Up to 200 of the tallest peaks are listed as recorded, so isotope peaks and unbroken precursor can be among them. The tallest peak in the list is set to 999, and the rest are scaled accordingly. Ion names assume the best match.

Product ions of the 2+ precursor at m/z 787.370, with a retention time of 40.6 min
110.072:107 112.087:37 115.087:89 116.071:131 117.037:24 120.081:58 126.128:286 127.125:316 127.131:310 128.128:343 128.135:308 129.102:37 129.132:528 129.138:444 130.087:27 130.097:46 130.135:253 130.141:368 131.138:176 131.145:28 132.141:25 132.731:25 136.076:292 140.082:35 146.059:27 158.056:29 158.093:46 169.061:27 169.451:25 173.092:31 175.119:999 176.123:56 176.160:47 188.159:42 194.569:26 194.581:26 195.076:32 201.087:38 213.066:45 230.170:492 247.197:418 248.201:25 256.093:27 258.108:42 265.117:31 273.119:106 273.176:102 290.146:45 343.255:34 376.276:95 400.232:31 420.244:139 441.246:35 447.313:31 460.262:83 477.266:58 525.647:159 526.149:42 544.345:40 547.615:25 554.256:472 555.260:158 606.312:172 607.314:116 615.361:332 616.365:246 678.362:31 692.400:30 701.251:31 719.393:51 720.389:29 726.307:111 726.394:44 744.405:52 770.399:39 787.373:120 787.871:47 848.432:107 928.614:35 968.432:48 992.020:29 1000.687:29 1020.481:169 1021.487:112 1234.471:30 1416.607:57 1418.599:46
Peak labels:
175.119: y1 +R
290.146: y2 +D
554.256: y4 +TY
726.307: y6 +GD
968.432: y8 +LE
420.244: b1 +[TMT6plex]-W[Trp->Kynurenin]
477.266: b2 +G
606.312: b3 +E
719.393: b4 +L
848.432: b5 +E
1020.481: b7 +GD
158.093: y1-NH3
273.119: y2-NH3
787.373: precursor²⁺
265.117: int TY
112.087: immonium R-NH3
136.076: immonium Y
230.170: intact tag
126.128: tag reporter
127.125: tag reporter
127.131: tag reporter
128.128: tag reporter
128.135: tag reporter
129.132: tag reporter
129.138: tag reporter
130.135: tag reporter
130.141: tag reporter
131.138: tag reporter
131.145: tag reporter
132.141: tag reporter+i
176.123: y1+i
555.260: y4+i
607.314: b3+i
787.871: precursor²⁺+i
1021.487: b7+i
Match: [TMT6plex]-W[Trp->Kynurenin]GELEGDTYDR
Match confidence: probable, 90%
Modified residues: a TMT 6/10/11-plex tag on the N-terminus and oxidation to kynurenine on W1 | Formula: C65[13C]4H101N16[15N]O25 | Monoisotopic mass: 1572.7259 Da | Intensity explained: 70% | Bonds covered: 8 of 10 | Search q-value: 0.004 | From protein: 5-cytosine rRNA methyltransferase NSUN4 (Nsun4, Q9CZ57) | Protein positions: 238-248 | Residues the ladder does not order: G6-D7, T8-Y9

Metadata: The sample comes from Mus musculus. Experimental condition: strain: C57BL/6 background; material: tibialis anterior muscle; health: mixed: healthy and Duchenne muscular dystrophy models; multiplexed genotypes: wild type, mdx, mdx52 (3 mice each); fraction: IEF fraction 11. Proteolysis: trypsin. Run on Q Exactive, fragmented with HCD.